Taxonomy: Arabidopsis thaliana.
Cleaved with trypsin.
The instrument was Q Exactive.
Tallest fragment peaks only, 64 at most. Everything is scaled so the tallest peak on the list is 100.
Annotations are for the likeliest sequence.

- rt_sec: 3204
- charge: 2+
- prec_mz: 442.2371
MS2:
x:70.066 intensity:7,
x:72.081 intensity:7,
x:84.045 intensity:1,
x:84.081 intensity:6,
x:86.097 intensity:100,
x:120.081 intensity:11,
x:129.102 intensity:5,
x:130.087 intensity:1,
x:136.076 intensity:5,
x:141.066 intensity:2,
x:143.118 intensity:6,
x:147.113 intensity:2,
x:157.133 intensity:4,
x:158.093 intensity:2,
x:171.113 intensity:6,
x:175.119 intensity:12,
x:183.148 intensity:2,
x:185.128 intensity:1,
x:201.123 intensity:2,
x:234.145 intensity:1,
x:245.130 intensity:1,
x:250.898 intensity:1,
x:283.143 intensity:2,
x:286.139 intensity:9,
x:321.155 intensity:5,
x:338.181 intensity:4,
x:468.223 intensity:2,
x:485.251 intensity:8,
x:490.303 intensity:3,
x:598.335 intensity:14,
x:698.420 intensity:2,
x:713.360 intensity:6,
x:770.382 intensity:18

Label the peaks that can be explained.
175.119: y1; 338.181: y2; 485.251: y3; 598.335: y4; 713.360: y5; 770.382: y6; 171.113: b2; 286.139: b3; 158.093: y1-NH3; 321.155: y2-NH3; 468.223: y3-NH3; 143.118: a2; 86.097: immonium L/I; 120.081: immonium F; 136.076: immonium Y

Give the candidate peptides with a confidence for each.
#1 LGDLFYR [99%]

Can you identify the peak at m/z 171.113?
mz=171.113; ion=b2; description=the first 2 residues (LG), charge 1+

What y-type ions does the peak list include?
y1, y2, y3, y4, y5 and y6.